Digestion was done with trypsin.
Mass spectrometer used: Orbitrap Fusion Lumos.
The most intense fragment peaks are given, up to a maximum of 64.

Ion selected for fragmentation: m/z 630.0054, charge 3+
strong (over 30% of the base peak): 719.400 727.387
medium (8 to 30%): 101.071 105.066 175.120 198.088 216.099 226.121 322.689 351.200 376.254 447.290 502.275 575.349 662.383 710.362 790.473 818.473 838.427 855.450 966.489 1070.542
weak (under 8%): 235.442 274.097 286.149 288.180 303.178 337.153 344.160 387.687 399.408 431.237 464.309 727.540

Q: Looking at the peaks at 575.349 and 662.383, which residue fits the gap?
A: The residue matching the gap of 87.034 is serine (S), residue mass 87.032.

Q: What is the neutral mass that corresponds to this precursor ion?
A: That works out to 1886.994 Da: (m/z − 1.00728) × 3.

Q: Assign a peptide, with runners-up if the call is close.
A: [TMTpro]-AAQSGVSQQPQAQQR (very high)

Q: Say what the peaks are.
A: y1 = 175.12 | y2 = 303.18 | y3 = 431.24 | y4 = 502.28 | y6 = 727.39 | y7 = 855.45 | y9 = 1070.54 | b1 = 376.25 | b2 = 447.29 | b3 = 575.35 | b4 = 662.38 | b5 = 719.40 | b6 = 818.47 | y2-NH3 = 286.15 | y6-NH3 = 710.36 | y7-NH3 = 838.43 | y8-NH3 = 966.49 | a6 = 790.47 | internal-QS-H2O = 198.09 | internal-QS = 216.10 | internal-QP = 226.12 | internal-SQQ = 344.16 | imm. Q = 101.07